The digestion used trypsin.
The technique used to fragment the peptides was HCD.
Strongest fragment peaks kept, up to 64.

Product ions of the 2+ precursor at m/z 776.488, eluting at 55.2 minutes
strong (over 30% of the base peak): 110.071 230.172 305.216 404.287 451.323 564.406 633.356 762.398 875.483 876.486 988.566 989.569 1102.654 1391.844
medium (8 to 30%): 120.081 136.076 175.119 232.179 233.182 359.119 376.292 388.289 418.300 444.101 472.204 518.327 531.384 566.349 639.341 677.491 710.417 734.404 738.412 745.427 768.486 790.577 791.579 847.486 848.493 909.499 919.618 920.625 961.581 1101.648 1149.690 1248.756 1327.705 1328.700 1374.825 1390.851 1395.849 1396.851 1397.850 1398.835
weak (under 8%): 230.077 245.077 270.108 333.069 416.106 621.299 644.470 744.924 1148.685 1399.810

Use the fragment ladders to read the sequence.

The precursor's neutral mass is 1550.961 Da, given m/z 776.488 and charge 2+.

The y series goes from the C-terminus, and its starting value is water plus a proton (19.018):
y1 451.323: +432.305 = K(+304.21)
y2 564.406: +113.083 = L/I
y3 677.491: +113.085 = L/I
y4 790.577: +113.086 = L/I
y5 919.618: +129.041 = E
y7 1148.685: +229.067 = a gap consistent with D + N
Delta mass, final y ion to intact peptide (MH+): 403.28 = V with the terminal +304.21

b series, N-terminal end first, starting from the mass of a proton (1.007):
b1 404.287: +403.280 = V with the terminal +304.21
b2 518.327: +114.040 = N
b3 633.356: +115.029 = D
b4 762.398: +129.042 = E
b5 875.483: +113.085 = L/I
b6 988.566: +113.083 = L/I
b7 1101.648: +113.082 = L/I
Between the last b ion and the whole peptide (MH+ - H2O): 432.31 = K(+304.21)

This spectrum was matched to [+304.2071]-VNDEIIIK[+304.2071], which has a computed mass of 1550.953 Da. The steps do not tell L from I, so the letters chosen there are not shown by the ladders.

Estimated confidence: 0.99
Peaks accounted for: y1 451.323; y2 564.406; y3 677.491; y4 790.577; y5 919.618; y7 1148.685; b1 404.287; b2 518.327; b3 633.356; b4 762.398; b5 875.483; b6 988.566; b7 1101.648; a1 376.292; a4 734.404; a5 847.486; int(NDE) 359.119; int(NDEI) 472.204; cleaved tag 305.216